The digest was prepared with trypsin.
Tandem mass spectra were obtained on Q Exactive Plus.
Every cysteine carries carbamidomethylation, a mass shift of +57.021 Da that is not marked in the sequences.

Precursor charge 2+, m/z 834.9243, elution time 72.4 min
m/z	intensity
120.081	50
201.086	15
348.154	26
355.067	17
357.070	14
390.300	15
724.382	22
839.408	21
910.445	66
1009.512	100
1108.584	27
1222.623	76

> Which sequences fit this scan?
EAFVNVVADMLSAFR, 99%

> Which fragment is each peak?
1009.512 is y9 | 1222.623 is y11 | 910.445 is y8 | 120.081 is Imm-F | 1108.584 is y10 | 348.154 is b3 | 724.382 is y6 | 839.408 is y7 | 201.086 is b2

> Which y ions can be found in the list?
y6, y7, y8, y9, y10 and y11.

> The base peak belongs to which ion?
The ion at m/z 1009.512 is y9, corresponding to the last 9 residues (VADMLSAFR), charge 1+.